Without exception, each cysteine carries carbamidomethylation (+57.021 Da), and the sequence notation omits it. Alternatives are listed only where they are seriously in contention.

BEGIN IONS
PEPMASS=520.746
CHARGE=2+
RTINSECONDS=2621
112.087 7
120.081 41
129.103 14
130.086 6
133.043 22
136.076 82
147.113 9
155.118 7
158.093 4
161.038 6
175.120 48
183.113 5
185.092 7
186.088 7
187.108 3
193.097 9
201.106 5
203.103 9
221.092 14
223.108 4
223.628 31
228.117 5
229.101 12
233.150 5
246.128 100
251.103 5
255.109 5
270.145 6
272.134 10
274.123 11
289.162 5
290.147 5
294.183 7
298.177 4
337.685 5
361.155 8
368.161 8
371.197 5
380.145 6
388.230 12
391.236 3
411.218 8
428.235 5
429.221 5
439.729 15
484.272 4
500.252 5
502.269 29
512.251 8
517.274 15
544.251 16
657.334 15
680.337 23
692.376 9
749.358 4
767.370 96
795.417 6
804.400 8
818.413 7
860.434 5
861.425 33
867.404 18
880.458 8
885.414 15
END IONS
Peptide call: CLSYEVNR - 0.99
Elemental formula: C43H69N13O15S
Monoisotopic mass: 1039.4757 Da
Intensity explained: 51%
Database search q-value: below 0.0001
Observed mass: 1039.477 Da
Fragment ions: 246.128 = a2+, 767.370 = y6+, 136.076 = immonium Y, 175.120 = y1+, 680.337 = y5+, 133.043 = a1+, 517.274 = y4+, 388.230 = y3+, 274.123 = b2+, 272.134 = y2-NH3+, 880.458 = y7+, 361.155 = b3+, 112.087 = immonium R-NH3, 380.145 = int. SYE, 289.162 = y2+, 500.252 = y4-NH3+, 251.103 = int. SY, 223.108 = int. SY-CO, 749.358 = y6-H2O+, 158.093 = y1-NH3+

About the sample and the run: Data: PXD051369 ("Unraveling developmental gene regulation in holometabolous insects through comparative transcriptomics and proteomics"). Sample organism: Bombyx mori. Sample conditions: material: whole animal; time: pupa, day 3 post-pupation; stage: pupa. Protease: trypsin. Spectra from Orbitrap Exploris 480, fragmentation method HCD.